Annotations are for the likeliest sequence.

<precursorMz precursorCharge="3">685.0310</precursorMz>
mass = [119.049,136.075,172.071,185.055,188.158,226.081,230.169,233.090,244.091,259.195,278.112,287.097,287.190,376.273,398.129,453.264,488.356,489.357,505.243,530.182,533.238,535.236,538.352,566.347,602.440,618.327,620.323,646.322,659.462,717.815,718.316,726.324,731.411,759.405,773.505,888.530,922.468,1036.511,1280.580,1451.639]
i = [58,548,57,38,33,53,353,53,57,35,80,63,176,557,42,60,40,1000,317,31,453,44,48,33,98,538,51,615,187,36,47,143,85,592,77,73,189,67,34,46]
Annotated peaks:
| m/z | ion |
|---|---|
| 136.075 | immonium Y |
| 172.071 | int NG |
| 226.081 | int NE-18 |
| 230.169 | intact tag |
| 244.091 | int NE |
| 259.195 | a1 |
| 278.112 | int YN |
| 287.097 | int DNG |
| 287.190 | b1 |
| 376.273 | y1 |
| 489.357 | y2 |
| 505.243 | a3 |
| 533.238 | b3 |
| 602.440 | y3 |
| 618.327 | a4 |
| 646.322 | b4 |
| 659.462 | y4 |
| 731.411 | a5 |
| 759.405 | b5 |
| 773.505 | y5 |
| 888.530 | y6 |
| 922.468 | b6 |
| 1036.511 | b7 |
| 1280.580 | b9 |
| 1451.639 | b11 |
Call: [TMT6plex]-GPC[Methylthio]IIYNEDNGIIK[TMT6plex]
Conf.: near certain, 99%
Formula: C85[13C]8H151N19[15N]2O26S2 | Calculated monoisotopic mass: 2052.0790 Da | Precursor mass error: -3.8 ppm | Intensity explained: 89% | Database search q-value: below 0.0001

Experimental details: Organisms in this study: Mus musculus and Rattus norvegicus. Digestion protease: trypsin. Instrument: Q Exactive HF.